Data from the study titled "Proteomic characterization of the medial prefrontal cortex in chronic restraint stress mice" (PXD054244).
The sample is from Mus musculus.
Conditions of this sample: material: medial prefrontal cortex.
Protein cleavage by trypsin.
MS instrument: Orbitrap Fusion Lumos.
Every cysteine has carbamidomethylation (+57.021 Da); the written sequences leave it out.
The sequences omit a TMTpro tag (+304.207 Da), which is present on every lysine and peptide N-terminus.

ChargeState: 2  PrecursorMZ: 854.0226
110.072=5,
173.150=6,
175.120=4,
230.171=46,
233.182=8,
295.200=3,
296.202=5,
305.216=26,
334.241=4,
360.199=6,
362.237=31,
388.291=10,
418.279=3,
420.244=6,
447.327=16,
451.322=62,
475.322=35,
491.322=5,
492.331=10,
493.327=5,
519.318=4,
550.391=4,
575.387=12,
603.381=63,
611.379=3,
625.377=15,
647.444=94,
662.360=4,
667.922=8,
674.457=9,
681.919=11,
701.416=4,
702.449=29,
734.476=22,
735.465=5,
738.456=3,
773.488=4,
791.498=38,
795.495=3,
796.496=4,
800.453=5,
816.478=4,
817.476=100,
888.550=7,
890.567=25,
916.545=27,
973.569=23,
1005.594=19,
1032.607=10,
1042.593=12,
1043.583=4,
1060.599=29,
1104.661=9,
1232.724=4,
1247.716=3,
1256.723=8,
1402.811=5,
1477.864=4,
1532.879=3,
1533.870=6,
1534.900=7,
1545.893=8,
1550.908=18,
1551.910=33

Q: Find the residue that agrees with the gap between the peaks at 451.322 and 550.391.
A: The observed gap, 99.069, agrees with the residue mass of valine (V), 99.068.

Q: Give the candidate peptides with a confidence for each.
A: GLQVDVGSPVK
Assignment confidence: 99%
Not ruled out: nothing close

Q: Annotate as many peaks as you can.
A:
- b5, 817.476
- y3, 647.444
- b3, 603.381
- y1, 451.322
- y5, 791.498
- b2, 475.322
- b1, 362.237
- b8, 1060.599
- b4, 702.449
- b6, 916.545
- tag ion, 305.216
- y6, 890.567
- b7, 973.569
- y4, 734.476
- y7, 1005.594
- a2, 447.327
- a3, 575.387
- b8-H2O, 1042.593
- a8, 1032.607
- y8, 1104.661
- a4, 674.457
- b10, 1256.723
- a6, 888.550
- b5-NH3, 800.453
- y2, 550.391
- b8-NH3, 1043.583
- y5-H2O, 773.488
- a1, 334.241
- y9, 1232.724

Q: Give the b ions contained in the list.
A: b1, b2, b3, b4, b5, b6, b7, b8 and b10.

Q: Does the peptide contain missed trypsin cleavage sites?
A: No missed sites.